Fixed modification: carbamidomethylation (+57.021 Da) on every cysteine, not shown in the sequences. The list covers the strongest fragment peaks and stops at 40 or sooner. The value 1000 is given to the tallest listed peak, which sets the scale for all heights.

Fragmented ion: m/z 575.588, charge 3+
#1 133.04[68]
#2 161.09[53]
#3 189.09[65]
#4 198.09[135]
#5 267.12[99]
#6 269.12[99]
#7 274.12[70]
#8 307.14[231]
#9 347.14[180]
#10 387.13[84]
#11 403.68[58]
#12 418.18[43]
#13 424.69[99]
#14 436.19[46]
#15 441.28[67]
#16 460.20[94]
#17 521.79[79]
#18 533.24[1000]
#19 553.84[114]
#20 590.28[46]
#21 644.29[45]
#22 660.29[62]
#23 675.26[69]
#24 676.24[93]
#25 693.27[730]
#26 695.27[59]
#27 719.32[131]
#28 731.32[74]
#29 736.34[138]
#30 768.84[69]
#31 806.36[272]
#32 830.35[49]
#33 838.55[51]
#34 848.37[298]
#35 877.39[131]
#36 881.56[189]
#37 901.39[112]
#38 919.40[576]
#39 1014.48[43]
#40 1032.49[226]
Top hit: STSKADEEALCPECK
Certainty: 0.99
Modifications: only the fixed ones
Molecular formula: C68H113N19O29S2
Bond coverage: 9 of 14
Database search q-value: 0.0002
Organism: Dehalococcoides mccartyi
Measured neutral mass: 1723.742 Da
What each peak is: 307.14 (y2 +CK), 436.19 (y3 +E), 533.24 (y4 +P), 267.12 (y4^2+), 693.27 (y5 +C), 347.14 (y5^2+), 806.36 (y6 +L), 403.68 (y6^2+), 877.39 (y7 +A), 768.84 (y13^2+), 189.09 (b2 +ST), 590.28 (b6), 719.32 (b7 +E), 848.37 (b8 +E), 424.69 (b8^2+), 919.40 (b9 +A), 460.20 (b9^2+), 1032.49 (b10 +L), 418.18 (y3-H2O), 675.26 (y5-H2O), 676.24 (y5-NH3), 830.35 (b8-H2O), 901.39 (b9-H2O), 1014.48 (b10-H2O), 161.09 (a2), 274.12 (int. LC), 387.13 (int. CPE), 133.04 (C(cam) immonium)

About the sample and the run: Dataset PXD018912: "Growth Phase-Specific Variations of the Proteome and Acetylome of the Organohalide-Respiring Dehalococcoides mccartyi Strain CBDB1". Source species: Dehalococcoides mccartyi CBDB1. Recorded for this sample: strain: CBDB1; material: cells; medium: carbonate-buffered synthetic medium with acetate, hydrogen and 1,2,3-trichlorobenzene. Peptides were generated by digestion with trypsin.